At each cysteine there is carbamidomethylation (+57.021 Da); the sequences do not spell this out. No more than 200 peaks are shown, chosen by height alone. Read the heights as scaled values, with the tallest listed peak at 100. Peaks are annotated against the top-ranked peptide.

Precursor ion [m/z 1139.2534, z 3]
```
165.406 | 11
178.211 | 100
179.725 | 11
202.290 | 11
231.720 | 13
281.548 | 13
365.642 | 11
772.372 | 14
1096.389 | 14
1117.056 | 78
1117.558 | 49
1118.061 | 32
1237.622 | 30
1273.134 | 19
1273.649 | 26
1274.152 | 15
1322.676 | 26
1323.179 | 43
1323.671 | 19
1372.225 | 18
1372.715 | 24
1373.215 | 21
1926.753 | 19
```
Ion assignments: 772.372: b_7, 1117.056: y_20^2, 1117.558: y_20^2 M+1, 1118.061: y_20^2 M+2, 1237.622: y_22^2, 1273.134: y_23^2, 1322.676: y_24^2, 1323.179: y_24^2 M+1, 1323.671: y_24^2 M+2, 1372.225: y_25^2, 1372.715: y_25^2 M+1, 1373.215: y_25^2 M+2
Peptide: MVAGWQVVALQPYGGAWLNSWLDRDLGISGR, probability 60%; alternatively something unlisted, probability 40%
Precursor neutral mass: 3414.738 Da

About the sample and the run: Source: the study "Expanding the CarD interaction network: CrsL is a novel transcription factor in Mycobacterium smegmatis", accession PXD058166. Biological source: Mycolicibacterium smegmatis. Experimental condition: material: cells; genotype: ApeB-FLAG; treatment: anhydrotetracycline induction; dose: 10 ng/mL anhydrotetracycline; time: stationary phase (24 h); medium: Middlebrook 7H9 with 0.2% glycerol and 0.05% Tween 80; extract: anti-FLAG immunoprecipitation eluate. The sample was digested using trypsin. Instrument used: Orbitrap Fusion Lumos. Fragmentation used: HCD.